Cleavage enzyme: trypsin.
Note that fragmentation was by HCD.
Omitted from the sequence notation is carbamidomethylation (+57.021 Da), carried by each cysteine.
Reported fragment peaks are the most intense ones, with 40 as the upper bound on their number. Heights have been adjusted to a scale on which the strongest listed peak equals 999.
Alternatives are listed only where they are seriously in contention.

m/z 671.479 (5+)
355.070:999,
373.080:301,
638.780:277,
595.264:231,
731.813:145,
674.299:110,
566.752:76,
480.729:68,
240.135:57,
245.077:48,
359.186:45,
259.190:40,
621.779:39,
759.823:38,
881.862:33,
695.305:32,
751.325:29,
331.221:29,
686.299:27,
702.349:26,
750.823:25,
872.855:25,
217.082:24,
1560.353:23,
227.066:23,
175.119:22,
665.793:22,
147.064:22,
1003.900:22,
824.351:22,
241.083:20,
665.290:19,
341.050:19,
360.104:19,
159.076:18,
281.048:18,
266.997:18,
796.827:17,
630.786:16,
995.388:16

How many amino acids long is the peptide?
28 residues.

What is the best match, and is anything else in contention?
EKEKEKEDDEEEEDEDASGGDQDQEERR [very strong, 99%]

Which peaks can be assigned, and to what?
- y1, 175.119
- y2, 331.221
- y5(2+), 359.186
- y7(2+), 480.729
- y9(2+), 566.752
- y10(2+), 595.264
- y11(2+), 638.780
- y12(2+), 674.299
- y13(2+), 731.813
- b10(2+), 630.786
- b11(2+), 695.305
- b12(2+), 759.823
- b13(2+), 824.351
- b14(2+), 881.862
- b16(2+), 1003.900
- y12-H2O(2+), 665.290
- b2-H2O, 240.135
- b10-H2O(2+), 621.779
- b11-H2O(2+), 686.299
- b12-H2O(2+), 750.823
- b14-H2O(2+), 872.855
- b16-NH3(2+), 995.388
- int AS, 159.076
- int ED-CO, 217.082
- int ED-H2O, 227.066
- int ED, 245.077
- int EDD, 360.104
- y12-H2O(2+) 13C, 665.793
- b12-H2O(2+) 13C, 751.325

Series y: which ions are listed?
y1, y2, y5, y7, y9, y10, y11, y12 and y13.

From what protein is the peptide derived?
Double-strand-break repair protein rad21 homolog (RAD21, O60216), residues 528 to 555.

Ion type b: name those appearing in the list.
b10, b11, b12, b13, b14 and b16.